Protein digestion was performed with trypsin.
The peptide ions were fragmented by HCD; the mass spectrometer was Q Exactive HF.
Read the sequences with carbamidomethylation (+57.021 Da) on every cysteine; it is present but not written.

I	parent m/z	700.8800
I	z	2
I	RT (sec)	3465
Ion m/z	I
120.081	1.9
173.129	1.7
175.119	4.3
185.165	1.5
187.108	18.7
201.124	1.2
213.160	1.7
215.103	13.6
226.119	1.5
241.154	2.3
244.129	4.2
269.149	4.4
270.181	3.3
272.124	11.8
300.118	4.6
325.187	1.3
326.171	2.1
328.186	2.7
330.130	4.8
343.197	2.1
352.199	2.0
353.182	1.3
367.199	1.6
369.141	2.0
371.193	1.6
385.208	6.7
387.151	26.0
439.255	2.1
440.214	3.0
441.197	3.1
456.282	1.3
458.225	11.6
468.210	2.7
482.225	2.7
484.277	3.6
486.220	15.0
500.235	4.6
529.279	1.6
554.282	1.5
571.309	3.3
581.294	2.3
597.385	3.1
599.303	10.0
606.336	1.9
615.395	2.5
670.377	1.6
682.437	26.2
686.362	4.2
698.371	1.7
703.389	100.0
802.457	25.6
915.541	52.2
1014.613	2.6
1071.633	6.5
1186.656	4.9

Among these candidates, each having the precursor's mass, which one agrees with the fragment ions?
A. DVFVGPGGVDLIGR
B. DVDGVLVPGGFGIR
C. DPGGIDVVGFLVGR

The answer is DVDGVLVPGGFGIR, option B. Matched b and y ions by option: 3 for A, 15 for B and 2 for C.

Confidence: near certain
Ions assigned: [(175.12, "y1"), (606.34, "y6"), (703.39, "y7"), (352.20, "y7++"), (802.46, "y8"), (915.54, "y9"), (1014.61, "y10"), (1071.63, "y11"), (1186.66, "y12"), (215.10, "b2"), (330.13, "b3"), (387.15, "b4"), (486.22, "b5"), (599.30, "b6"), (698.37, "b7"), (686.36, "y7-NH3"), (369.14, "b4-H2O"), (468.21, "b5-H2O"), (581.29, "b6-H2O"), (187.11, "a2"), (458.23, "a5"), (571.31, "a6"), (670.38, "a7"), (185.17, "int VL-CO"), (213.16, "int VL"), (270.18, "int GVL"), (272.12, "int VDG"), (371.19, "int VDGV"), (385.21, "int DGVL"), (529.28, "int PGGFGI"), (120.08, "F immonium")]